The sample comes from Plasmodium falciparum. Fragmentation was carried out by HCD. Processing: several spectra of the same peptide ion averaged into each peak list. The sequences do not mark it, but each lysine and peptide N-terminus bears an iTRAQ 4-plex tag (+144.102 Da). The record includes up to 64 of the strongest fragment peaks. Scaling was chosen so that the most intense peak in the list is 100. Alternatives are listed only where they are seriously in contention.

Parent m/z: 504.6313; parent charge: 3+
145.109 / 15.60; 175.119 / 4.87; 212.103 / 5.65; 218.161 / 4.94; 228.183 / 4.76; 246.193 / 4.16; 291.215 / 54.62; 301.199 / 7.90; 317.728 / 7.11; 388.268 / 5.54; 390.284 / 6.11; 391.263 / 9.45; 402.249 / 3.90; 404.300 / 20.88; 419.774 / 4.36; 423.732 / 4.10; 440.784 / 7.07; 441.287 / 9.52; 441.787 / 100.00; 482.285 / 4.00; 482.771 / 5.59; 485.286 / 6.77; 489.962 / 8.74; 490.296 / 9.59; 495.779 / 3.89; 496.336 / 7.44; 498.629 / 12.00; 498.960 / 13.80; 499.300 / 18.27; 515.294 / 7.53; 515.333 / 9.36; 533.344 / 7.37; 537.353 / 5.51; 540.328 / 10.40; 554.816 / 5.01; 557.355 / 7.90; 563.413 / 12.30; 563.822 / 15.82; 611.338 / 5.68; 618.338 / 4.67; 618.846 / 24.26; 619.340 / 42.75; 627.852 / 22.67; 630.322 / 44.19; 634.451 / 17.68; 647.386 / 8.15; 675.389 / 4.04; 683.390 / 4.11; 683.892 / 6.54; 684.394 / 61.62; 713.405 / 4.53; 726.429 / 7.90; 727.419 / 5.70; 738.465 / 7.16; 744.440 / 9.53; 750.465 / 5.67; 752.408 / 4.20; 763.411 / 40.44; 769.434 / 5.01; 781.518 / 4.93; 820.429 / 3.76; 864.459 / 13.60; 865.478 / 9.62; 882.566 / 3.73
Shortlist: {"IQEDTFAKK": "99%"}
Mods: only the fixed ones; Molecular formula: C60[13C]9H114N15[15N]3O19; Calculated mass: 1510.8721 Da; Explained intensity: 54%; Cleavages seen: 8 of 8; Order not fixed by the main ion series: none
Matched peaks: {"y1+ +K": 291.215, "y2+ +K": 563.413, "y3+ +A": 634.451, "y3++": 317.728, "y4+ +F": 781.518, "y4++": 391.263, "y5+ +T": 882.566, "y5++": 441.787, "y6++ +D": 499.300, "y7++ +E": 563.822, "y8++ +Q": 627.852, "b3+ +IQE": 515.294, "b4+ +D": 630.322, "b8++": 611.338, "y6-H2O++": 490.296, "y7-H2O++": 554.816, "y8-H2O++": 618.846, "y8-NH3++": 619.340, "precursor-H2O+++": 498.629, "precursor-NH3+++": 498.960, "cleaved tag": 145.109}